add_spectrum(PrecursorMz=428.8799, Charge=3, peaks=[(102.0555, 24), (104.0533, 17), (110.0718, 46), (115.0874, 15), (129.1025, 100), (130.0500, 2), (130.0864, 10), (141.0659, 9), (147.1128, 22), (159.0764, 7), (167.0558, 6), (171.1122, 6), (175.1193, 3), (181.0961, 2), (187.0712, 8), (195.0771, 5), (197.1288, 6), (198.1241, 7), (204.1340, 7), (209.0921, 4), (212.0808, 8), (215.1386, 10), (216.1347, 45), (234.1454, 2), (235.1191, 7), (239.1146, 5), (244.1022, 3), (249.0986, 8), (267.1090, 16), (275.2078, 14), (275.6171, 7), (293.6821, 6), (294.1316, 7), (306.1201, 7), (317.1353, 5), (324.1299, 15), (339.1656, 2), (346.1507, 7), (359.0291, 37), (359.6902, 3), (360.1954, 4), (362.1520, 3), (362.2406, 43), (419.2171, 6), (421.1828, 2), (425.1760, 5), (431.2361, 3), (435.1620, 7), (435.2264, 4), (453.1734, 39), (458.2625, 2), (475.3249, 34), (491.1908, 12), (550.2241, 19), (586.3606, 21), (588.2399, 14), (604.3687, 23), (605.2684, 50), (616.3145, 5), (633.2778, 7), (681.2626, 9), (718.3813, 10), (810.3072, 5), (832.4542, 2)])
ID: GEHEPMEISKK
Match probability: 0.99
PTMs: none; Elemental formula: C54H89N15O19S; Matched intensity: 69%; Bond coverage: 9 of 10; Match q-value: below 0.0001; From protein: Galactose-1-phosphate uridylyltransferase (galT, P39575); Observed mass: 1283.618 Da
Matched peaks: 147.1128 y1; 275.2078 y2; 362.2406 y3; 475.3249 y4; 604.3687 y5; 832.4542 y7; 187.0712 b2; 324.1299 b3; 453.1734 b4; 550.2241 b5; 275.6171 b5(2+); 681.2626 b6; 810.3072 b7; 129.1025 y1-H2O; 130.0864 y1-NH3; 586.3606 y5-H2O; 293.6821 y5-H2O(2+); 718.3813 y6-NH3; 359.6902 y6-NH3(2+); 306.1201 b3-H2O; 435.1620 b4-H2O; 159.0764 a2; 425.1760 a4; 198.1241 internal SK-H2O; 216.1347 internal SK; 239.1146 internal EH-CO; 249.0986 internal EH-H2O; 267.1090 internal EH; 458.2625 internal EISK; 102.0555 imm(E); 104.0533 imm(M); 110.0718 imm(H)

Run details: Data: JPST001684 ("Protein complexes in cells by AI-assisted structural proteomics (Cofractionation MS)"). The sample comes from Bacillus subtilis subsp. subtilis str. 168. Sample details: strain: 168. Proteolysis: trypsin. The mass spectrometer used for acquisition was Q Exactive.